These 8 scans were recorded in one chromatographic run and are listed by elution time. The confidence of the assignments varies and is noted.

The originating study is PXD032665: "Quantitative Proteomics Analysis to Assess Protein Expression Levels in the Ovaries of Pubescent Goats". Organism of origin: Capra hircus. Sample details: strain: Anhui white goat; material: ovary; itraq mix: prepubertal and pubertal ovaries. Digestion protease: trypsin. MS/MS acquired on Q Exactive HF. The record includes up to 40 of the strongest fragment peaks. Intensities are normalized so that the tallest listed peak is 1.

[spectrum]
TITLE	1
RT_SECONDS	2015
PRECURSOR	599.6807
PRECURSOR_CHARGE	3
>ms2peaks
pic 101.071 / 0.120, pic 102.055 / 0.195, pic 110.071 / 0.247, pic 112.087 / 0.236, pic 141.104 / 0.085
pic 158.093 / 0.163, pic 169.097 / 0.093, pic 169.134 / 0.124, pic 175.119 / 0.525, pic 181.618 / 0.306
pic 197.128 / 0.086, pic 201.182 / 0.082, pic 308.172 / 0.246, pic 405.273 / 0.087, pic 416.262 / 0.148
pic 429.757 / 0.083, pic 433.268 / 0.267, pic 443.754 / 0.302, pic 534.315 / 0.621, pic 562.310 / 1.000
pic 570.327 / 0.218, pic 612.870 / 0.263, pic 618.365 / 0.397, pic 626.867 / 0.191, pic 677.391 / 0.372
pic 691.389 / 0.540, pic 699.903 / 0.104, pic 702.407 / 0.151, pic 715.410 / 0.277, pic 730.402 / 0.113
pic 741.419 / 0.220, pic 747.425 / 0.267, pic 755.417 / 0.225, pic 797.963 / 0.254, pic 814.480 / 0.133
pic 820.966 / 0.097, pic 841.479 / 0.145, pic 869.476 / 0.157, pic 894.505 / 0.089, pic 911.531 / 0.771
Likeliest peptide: [iTRAQ8plex]-AE[Carbamidomethyl]PARPVGLEQLR (prob. 60%)
Peak assignments:
  562.310 b2
  911.531 y8
  534.315 y9++
  691.389 b10++
  175.119 y1
  618.365 y11++
  443.754 b5++
  715.410 y6
  112.087 immonium R-NH3
  755.417 b11++
  570.327 b8++
  102.055 immonium E
  626.867 b9++
  158.093 y1-NH3
  869.476 b5-NH3
  702.407 a4
  416.262 y3
  814.480 y7
  169.134 int(PV-CO)
  101.071 immonium Q
  730.402 b4
  169.097 int(PA)
  894.505 y8-NH3
  197.128 int(PV)

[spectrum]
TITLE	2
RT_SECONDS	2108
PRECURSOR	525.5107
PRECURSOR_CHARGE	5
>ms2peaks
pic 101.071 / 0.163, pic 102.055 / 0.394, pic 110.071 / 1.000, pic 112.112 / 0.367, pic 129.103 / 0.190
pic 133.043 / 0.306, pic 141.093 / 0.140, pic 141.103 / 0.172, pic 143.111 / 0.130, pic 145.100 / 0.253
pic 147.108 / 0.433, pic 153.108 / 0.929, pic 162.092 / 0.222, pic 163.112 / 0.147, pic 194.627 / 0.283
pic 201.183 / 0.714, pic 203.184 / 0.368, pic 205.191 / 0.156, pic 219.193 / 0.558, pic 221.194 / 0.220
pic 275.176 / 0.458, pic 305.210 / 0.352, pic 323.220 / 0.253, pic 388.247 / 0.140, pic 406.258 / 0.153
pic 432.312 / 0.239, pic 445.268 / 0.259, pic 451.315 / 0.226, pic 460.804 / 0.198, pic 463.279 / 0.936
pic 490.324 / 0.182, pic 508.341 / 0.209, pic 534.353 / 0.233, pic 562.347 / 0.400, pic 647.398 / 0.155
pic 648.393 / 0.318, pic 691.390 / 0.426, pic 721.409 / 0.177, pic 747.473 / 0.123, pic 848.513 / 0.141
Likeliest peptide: [iTRAQ8plex]-TGVELGK[iTRAQ8plex]PTHFTVNT[Dehydrated]K[iTRAQ8plex] (prob. 90%)
Cleavages seen: 9 of 15
Peak assignments:
  110.071 immonium H
  463.279 b2
  691.390 b4
  562.347 b3
  102.055 immonium E
  305.210 tag ion
  648.393 y3
  445.268 b2-H2O
  534.353 y2
  451.315 y1
  647.398 b7++
  406.258 b1
  848.513 y5

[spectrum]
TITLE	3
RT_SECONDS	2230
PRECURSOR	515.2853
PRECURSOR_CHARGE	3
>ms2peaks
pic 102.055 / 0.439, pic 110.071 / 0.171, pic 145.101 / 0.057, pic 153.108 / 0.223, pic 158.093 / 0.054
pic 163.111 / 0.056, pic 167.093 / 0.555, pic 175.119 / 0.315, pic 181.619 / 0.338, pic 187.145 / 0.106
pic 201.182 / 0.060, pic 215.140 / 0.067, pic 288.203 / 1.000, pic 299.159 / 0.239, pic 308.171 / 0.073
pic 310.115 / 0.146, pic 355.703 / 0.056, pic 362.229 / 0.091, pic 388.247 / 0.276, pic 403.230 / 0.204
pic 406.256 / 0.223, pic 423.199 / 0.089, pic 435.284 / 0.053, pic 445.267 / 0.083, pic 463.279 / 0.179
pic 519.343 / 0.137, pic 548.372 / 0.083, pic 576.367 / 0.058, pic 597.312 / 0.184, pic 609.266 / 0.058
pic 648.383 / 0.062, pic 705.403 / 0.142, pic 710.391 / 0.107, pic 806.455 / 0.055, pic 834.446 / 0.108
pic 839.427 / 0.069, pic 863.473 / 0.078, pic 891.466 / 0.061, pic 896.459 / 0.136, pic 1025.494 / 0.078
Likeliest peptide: [iTRAQ8plex]-TLEGELH[Carbamidomethyl]DLR (prob. 75%)
Peak assignments:
  288.203 y2
  102.055 immonium E
  175.119 y1
  299.159 y4++
  406.256 b1
  403.230 y3
  597.312 y4
  110.071 immonium H
  310.115 int(H[Carbamidomethyl]D)
  705.403 b4
  519.343 b2
  896.459 y7
  834.446 b5
  710.391 y5
  423.199 int(LH[Carbamidomethyl]D)
  1025.494 y8
  308.171 int(LH[Carbamidomethyl])
  839.427 y6
  648.383 b3
  355.703 y5++
  806.455 a5
  158.093 y1-NH3

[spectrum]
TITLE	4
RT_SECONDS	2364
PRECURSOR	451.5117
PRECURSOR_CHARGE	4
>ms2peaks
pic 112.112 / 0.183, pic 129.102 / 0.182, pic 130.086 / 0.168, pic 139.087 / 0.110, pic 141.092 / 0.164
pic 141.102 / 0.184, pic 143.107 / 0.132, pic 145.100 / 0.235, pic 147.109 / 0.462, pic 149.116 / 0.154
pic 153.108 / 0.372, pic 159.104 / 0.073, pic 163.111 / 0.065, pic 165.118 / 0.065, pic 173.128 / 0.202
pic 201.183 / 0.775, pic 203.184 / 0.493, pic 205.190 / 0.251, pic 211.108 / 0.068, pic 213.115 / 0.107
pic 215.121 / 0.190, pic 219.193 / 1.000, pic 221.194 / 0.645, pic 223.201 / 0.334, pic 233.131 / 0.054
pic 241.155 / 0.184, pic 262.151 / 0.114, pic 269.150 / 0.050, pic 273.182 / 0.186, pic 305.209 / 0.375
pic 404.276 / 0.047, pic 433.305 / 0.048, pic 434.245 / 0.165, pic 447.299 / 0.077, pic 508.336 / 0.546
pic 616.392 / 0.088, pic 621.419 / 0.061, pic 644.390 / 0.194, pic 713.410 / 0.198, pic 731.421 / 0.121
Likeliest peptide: unidentified

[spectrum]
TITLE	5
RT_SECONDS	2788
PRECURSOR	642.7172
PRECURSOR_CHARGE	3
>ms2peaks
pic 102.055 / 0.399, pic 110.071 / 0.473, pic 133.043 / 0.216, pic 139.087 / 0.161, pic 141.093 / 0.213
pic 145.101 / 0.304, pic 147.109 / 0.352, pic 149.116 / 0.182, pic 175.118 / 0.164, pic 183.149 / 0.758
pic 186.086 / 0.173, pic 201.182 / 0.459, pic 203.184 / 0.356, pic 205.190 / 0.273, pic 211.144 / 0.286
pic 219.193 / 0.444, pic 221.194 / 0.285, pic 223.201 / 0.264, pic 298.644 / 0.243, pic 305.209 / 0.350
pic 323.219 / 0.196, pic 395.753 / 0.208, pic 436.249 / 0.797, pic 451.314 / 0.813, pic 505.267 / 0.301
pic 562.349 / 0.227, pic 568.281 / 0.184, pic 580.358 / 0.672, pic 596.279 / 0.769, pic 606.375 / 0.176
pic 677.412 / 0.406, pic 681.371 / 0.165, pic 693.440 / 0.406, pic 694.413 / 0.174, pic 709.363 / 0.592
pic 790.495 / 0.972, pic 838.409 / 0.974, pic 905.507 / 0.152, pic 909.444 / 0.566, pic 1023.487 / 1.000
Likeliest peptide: [iTRAQ8plex]-TSIAIDTIINQ[Deamidated]K[iTRAQ8plex] (prob. 75%) or [iTRAQ8plex]-TSIAIDTIIN[Deamidated]QK[iTRAQ8plex] (prob. 25%)
The doubt is over which residue is modified.
Peak assignments, assuming the first:
  790.495 b5
  451.314 y1
  580.358 y2
  677.412 b4
  305.209 tag ion
  562.349 y2-H2O
  606.375 b3

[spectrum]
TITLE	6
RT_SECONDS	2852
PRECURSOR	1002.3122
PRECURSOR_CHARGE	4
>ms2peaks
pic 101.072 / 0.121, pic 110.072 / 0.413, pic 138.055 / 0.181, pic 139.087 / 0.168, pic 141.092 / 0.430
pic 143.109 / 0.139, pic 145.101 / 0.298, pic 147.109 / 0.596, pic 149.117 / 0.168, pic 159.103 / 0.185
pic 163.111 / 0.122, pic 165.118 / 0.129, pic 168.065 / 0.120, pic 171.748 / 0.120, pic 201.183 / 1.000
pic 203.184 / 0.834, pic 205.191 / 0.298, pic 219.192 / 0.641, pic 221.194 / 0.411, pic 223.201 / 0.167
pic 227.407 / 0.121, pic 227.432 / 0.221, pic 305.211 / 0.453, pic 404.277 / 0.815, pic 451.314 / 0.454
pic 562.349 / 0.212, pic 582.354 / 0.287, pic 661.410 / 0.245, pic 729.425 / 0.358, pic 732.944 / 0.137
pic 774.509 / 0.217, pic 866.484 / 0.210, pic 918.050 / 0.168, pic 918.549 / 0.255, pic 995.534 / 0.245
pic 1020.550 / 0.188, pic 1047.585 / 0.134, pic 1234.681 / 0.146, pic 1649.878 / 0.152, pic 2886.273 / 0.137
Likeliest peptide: [iTRAQ8plex]-VGTVIGSNK[iTRAQ8plex]LEQMPSK[iTRAQ8plex]EDAIEHFMK[iTRAQ8plex] at M+1 (prob. 99%)
Cleavages seen: 13 of 24
Peak assignments:
  404.277 b1
  451.314 y1
  305.211 tag ion
  110.072 immonium H
  729.425 y3
  582.354 y2
  918.549 b7
  995.534 y5
  661.410 b4
  774.509 b5
  562.349 b3
  866.484 y4
  1020.550 y12++
  918.050 b12++
  732.944 b9++
  101.072 immonium Q

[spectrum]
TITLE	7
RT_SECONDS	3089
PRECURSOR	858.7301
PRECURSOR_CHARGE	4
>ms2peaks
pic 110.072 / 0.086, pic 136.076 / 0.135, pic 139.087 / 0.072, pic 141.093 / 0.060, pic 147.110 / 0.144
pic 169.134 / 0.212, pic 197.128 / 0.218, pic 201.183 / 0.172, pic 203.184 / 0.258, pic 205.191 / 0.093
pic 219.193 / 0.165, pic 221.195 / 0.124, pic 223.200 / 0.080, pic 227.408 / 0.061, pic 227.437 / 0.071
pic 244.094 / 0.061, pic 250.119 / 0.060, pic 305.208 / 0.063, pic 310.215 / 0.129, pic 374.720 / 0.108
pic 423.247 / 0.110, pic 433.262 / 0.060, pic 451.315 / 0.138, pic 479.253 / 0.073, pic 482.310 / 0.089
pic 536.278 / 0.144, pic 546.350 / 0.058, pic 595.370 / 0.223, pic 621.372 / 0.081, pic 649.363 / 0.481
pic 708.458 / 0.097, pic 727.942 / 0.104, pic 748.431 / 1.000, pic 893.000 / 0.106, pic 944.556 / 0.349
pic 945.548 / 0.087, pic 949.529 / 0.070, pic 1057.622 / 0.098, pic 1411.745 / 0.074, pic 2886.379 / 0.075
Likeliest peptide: [iTRAQ8plex]-C[Propionamide]GLVPVLAENYLSQDGK[iTRAQ8plex]EQLGSK[iTRAQ8plex] (prob. 90%)
Cleavages seen: 12 of 22
Peak assignments:
  748.431 b4
  649.363 b3
  944.556 b6
  595.370 y3
  197.128 int(VP)
  169.134 int(VP-CO)
  536.278 b2
  451.315 y1
  136.076 immonium Y
  893.000 y11++
  727.942 y8++
  1057.622 b7
  708.458 y4
  621.372 a3
  479.253 b1
  949.529 y12++
  244.094 int(EN)

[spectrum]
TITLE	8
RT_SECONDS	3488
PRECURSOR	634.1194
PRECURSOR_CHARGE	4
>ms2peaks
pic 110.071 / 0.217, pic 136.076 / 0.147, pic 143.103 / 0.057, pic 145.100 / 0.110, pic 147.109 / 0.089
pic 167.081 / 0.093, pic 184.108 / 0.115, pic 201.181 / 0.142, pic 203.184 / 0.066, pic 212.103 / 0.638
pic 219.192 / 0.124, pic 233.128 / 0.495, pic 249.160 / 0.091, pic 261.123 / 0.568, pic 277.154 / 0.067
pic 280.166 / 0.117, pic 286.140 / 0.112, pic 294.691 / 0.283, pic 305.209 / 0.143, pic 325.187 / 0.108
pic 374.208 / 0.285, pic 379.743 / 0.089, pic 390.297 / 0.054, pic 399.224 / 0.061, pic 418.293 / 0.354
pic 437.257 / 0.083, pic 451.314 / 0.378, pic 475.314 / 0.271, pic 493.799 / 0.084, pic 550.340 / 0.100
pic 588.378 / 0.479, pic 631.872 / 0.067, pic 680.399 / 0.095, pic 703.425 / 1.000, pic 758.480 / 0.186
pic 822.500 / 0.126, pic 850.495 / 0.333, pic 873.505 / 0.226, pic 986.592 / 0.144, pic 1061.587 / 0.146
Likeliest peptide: [iTRAQ8plex]-LGLDFPNLPYLIDGLHK[iTRAQ8plex] (prob. 75%)
Peak assignments:
  703.425 b4
  212.103 int(PN)
  261.123 int(PY)
  233.128 int(PY-CO)
  588.378 y2
  451.314 y1
  418.293 b1
  850.495 b5
  374.208 int(LPY)
  294.691 y2++
  475.314 b2
  873.505 y5
  110.071 immonium H
  758.480 y4
  136.076 immonium Y
  1061.587 b7
  986.592 y6
  822.500 a5
  184.108 int(PN-CO)
  286.140 int(GLD)
  325.187 int(PNL)
  550.340 y7++
  680.399 y9++
  249.160 int(YL-CO)
  379.743 y4++
  493.799 y6++
  437.257 y5++
  631.872 y8++
  277.154 int(YL)
  399.224 int(LIDG)
  390.297 a1